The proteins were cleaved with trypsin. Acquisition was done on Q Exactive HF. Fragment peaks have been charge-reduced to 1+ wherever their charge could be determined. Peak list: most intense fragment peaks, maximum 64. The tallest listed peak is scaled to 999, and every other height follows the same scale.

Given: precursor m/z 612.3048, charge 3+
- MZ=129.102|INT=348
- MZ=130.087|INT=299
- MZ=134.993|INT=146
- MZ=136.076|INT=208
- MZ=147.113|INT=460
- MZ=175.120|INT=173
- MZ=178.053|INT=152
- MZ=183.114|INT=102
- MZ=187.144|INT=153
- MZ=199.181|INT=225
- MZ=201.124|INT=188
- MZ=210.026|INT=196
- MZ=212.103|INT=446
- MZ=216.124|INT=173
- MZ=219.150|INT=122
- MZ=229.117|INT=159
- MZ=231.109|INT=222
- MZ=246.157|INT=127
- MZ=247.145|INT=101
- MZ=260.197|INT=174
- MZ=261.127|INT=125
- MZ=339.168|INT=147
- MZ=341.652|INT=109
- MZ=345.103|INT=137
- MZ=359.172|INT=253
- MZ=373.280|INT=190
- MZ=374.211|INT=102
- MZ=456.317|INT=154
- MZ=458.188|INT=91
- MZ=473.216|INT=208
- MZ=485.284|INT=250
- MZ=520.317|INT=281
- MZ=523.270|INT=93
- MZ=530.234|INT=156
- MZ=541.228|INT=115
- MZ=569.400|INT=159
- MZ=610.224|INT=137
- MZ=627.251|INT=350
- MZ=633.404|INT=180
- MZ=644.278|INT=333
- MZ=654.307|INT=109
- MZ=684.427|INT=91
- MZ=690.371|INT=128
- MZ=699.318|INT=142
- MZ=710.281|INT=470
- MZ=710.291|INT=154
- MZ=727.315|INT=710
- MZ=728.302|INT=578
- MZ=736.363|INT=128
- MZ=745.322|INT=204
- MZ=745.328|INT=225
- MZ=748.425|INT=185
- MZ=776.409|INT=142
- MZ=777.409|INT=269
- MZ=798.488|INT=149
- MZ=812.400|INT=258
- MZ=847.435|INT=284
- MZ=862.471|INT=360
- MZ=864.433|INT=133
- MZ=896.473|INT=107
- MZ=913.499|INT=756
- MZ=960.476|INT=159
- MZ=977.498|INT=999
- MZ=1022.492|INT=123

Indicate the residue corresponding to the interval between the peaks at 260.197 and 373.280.
The match is leucine or isoleucine (L/I): gap 113.083, residue mass 113.084.

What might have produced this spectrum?
PNFNGNTLDNDIM[Oxidation]LIK - 99%

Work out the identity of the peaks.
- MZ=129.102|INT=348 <y1-H2O>
- MZ=130.087|INT=299 <y1-NH3>
- MZ=134.993|INT=146 <?>
- MZ=136.076|INT=208 <?>
- MZ=147.113|INT=460 <y1>
- MZ=175.120|INT=173 <?>
- MZ=178.053|INT=152 <?>
- MZ=183.114|INT=102 <?>
- MZ=187.144|INT=153 <y3²⁺>
- MZ=199.181|INT=225 <?>
- MZ=201.124|INT=188 <int. LD-CO>
- MZ=210.026|INT=196 <?>
- MZ=212.103|INT=446 <b2>
- MZ=216.124|INT=173 <?>
- MZ=219.150|INT=122 <?>
- MZ=229.117|INT=159 <int. LD>
- MZ=231.109|INT=222 <?>
- MZ=246.157|INT=127 <?>
- MZ=247.145|INT=101 <?>
- MZ=260.197|INT=174 <y2>
- MZ=261.127|INT=125 <int. IM[Oxidation]>
- MZ=339.168|INT=147 <?>
- MZ=341.652|INT=109 <?>
- MZ=345.103|INT=137 <int. DND>
- MZ=359.172|INT=253 <b3>
- MZ=373.280|INT=190 <y3>
- MZ=374.211|INT=102 <int. IM[Oxidation]L>
- MZ=456.317|INT=154 <y4-CH4SO>
- MZ=458.188|INT=91 <int. LDND>
- MZ=473.216|INT=208 <b4>
- MZ=485.284|INT=250 <?>
- MZ=520.317|INT=281 <y4>
- MZ=523.270|INT=93 <?>
- MZ=530.234|INT=156 <b5>
- MZ=541.228|INT=115 <?>
- MZ=569.400|INT=159 <y5-CH4SO>
- MZ=610.224|INT=137 <?>
- MZ=627.251|INT=350 <b6-NH3>
- MZ=633.404|INT=180 <y5>
- MZ=644.278|INT=333 <b6>
- MZ=654.307|INT=109 <?>
- MZ=684.427|INT=91 <y6-CH4SO>
- MZ=690.371|INT=128 <?>
- MZ=699.318|INT=142 <?>
- MZ=710.281|INT=470 <?>
- MZ=710.291|INT=154 <?>
- MZ=727.315|INT=710 <b7-H2O>
- MZ=728.302|INT=578 <b7-NH3>
- MZ=736.363|INT=128 <?>
- MZ=745.322|INT=204 <?>
- MZ=745.328|INT=225 <b7>
- MZ=748.425|INT=185 <y6>
- MZ=776.409|INT=142 <?>
- MZ=777.409|INT=269 <?>
- MZ=798.488|INT=149 <?>
- MZ=812.400|INT=258 <y14²⁺>
- MZ=847.435|INT=284 <?>
- MZ=862.471|INT=360 <y7>
- MZ=864.433|INT=133 <?>
- MZ=896.473|INT=107 <?>
- MZ=913.499|INT=756 <y8-CH4SO>
- MZ=960.476|INT=159 <y8-NH3>
- MZ=977.498|INT=999 <y8>
- MZ=1022.492|INT=123 <?>

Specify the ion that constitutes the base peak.
The ion observed at m/z 977.498 is y8. It represents the last 8 residues (DNDIMLIK), charge 1+.

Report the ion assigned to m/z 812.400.
The peak at m/z 812.400 is y14²⁺: the last 14 residues (FNGNTLDNDIMLIK), charge 2+.

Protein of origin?
Trypsin (P00761, Sus scrofa), residues 82 to 97.